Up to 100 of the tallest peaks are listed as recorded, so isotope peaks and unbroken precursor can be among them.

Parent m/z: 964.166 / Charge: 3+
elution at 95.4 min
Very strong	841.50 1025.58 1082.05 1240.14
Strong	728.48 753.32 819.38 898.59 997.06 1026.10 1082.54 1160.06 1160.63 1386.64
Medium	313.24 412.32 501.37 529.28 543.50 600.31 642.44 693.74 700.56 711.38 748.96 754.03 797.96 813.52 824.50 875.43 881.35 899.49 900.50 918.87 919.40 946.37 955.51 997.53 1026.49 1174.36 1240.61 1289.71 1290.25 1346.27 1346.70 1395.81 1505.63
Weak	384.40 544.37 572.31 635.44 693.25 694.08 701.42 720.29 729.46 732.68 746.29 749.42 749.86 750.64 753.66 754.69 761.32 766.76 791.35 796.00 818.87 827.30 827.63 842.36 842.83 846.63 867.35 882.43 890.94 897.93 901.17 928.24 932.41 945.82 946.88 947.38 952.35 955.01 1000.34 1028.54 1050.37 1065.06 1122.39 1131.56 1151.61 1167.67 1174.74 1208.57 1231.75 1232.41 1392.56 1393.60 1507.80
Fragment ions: 543.50 is y5 | 642.44 is y6 +V | 797.96 is y14++ | 1025.58 is y19++ | 1082.05 is y20++ +L | 1160.06 is y22++ +GV | 1240.14 is y23++ +C[Carbamidomethyl] | 1289.71 is y24++ +V | 1346.27 is y25++ +L | 313.24 is b3 +AQL | 412.32 is b4 +V | 572.31 is b5 +C[Carbamidomethyl] | 728.48 is b7 +GV | 841.50 is b8 +L | 898.59 is b9 +G | 1167.67 is b12 +PDG | 1393.60 is b14 +EP | 1174.74 is b22++ | 711.38 is b7-NH3 | 824.50 is b8-NH3 | 544.37 is y5 isotope | 729.46 is b7 isotope | 842.36 is b8 isotope
Possible sequences: {"AQLVC[Carbamidomethyl]GVLGPDGEPVELEKQEVPTGLR": "99%"}
Mods: carbamidomethylation on C5
Formula: C125H208N34O42S
Calculated monoisotopic mass: 2889.4906 Da
Explained intensity: 44%
Backbone bonds with an ion: 12 of 26
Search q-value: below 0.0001
From protein: Uncharacterized protein (AB1Y20_022681, A0AB34JIM2)
Residues: 131-157
Taxon: Prymnesium parvum
Measured neutral mass: 2889.476 Da
Stretches of unproven order: A1-Q2, G6-V7, P10-G12, V15-E21, P23-R27

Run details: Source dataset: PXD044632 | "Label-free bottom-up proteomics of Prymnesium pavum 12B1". The biological source of the sample is Prymnesium parvum. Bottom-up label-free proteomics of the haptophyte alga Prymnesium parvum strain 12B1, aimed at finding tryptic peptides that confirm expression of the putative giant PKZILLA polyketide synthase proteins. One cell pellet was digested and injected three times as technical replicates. Protease used: trypsin. Peptides were fragmented with CID and the spectra were recorded on Orbitrap Fusion. MS2 resolution: low (0.5 m/z tolerance).